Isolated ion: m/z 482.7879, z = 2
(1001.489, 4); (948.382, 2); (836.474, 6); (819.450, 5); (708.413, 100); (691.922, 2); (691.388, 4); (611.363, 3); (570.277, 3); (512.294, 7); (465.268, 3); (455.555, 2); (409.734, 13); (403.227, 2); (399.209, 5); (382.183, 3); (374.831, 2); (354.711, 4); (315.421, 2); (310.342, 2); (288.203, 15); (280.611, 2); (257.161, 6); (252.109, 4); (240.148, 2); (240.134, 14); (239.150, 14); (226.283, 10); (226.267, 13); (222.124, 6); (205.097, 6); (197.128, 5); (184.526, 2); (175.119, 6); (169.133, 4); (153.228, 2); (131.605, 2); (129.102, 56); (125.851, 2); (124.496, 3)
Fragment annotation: y1 (175.12) | y3 (399.21) | y4 (512.29) | y5 (611.36) | y6 (708.41) | y6^2+ (354.71) | y7 (836.47) | b2 (257.16) | y3-NH3 (382.18) | y6-NH3 (691.39) | y7-NH3 (819.45) | y7-H2O^2+ (409.73) | b2-H2O (239.15) | b2-NH3 (240.13) | internal-PV-CO (169.13) | internal-PV (197.13)
Ranked matches: {"KQPVIHSR": 0.99}
Formula: C42H73N15O11
Calculated mass: 963.5614 Da
Matched intensity: 57%
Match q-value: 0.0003
Measured neutral mass: 963.561 Da
Order not fixed by the main ion series: H6-S7

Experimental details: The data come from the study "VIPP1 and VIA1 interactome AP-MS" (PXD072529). The study's record names Synechocystis sp. PCC 6803 and Chlamydomonas reinhardtii. Recorded for this sample: extract: co-immunoprecipitation eluate, in-gel trypsin digest. The protein sample was treated with trypsin for digestion. Spectra were acquired by HCD fragmentation.